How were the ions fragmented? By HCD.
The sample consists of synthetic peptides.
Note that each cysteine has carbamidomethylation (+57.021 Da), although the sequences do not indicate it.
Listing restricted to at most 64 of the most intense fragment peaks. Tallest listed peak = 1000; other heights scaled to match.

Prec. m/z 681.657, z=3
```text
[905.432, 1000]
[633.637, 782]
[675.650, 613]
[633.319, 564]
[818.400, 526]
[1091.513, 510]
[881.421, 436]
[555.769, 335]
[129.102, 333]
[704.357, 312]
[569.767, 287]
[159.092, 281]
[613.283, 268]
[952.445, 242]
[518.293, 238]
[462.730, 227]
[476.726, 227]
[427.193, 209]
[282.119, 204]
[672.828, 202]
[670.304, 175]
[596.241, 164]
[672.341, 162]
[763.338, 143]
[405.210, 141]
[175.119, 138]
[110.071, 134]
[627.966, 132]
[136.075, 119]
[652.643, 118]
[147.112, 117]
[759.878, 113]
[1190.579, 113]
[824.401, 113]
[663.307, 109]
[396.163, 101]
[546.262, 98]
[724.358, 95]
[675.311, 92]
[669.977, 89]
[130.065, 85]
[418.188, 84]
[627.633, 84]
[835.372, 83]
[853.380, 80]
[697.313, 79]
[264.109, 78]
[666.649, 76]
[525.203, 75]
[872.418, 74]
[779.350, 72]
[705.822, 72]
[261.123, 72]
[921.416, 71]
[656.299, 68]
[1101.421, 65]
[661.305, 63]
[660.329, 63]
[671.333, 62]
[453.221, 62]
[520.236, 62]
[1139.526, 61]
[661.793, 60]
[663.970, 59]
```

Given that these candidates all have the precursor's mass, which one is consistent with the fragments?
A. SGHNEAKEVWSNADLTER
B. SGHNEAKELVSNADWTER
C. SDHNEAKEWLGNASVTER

Best fit: A
The matched b and y ions number 28 for A, 13 for B and 2 for C.

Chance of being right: 0.99
Annotated peaks: 175.12 (y1 +R); 405.21 (y3 +TE); 518.29 (y4 +L); 633.32 (y5 +D); 704.36 (y6 +A); 818.40 (y7 +N); 905.43 (y8 +S); 453.22 (y8^2+); 1091.51 (y9 +W); 546.26 (y9^2+); 1190.58 (y10 +V); 724.36 (y12^2+ +KE); 759.88 (y13^2+ +A); 824.40 (y14^2+ +E); 881.42 (y15^2+ +N); 633.64 (y16^3+ +H); 652.64 (y17^3+ +G); 282.12 (b3 +SGH); 396.16 (b4 +N); 525.20 (b5 +E); 596.24 (b6 +A); 853.38 (b8 +KE); 427.19 (b8^2+); 952.45 (b9 +V); 476.73 (b9^2+); 569.77 (b10^2+ +W); 613.28 (b11^2+ +S); 670.30 (b12^2+ +N); 705.82 (b13^2+ +A); 763.34 (b14^2+ +D); 872.42 (y15-18^2+); 264.11 (b3-18); 835.37 (b8-18); 418.19 (b8-18^2+); 661.31 (b12-18^2+); 661.79 (b12-17^2+); 697.31 (b13-17^2+); 675.65 (p-18^3+); 110.07 (imm. H); 159.09 (imm. W)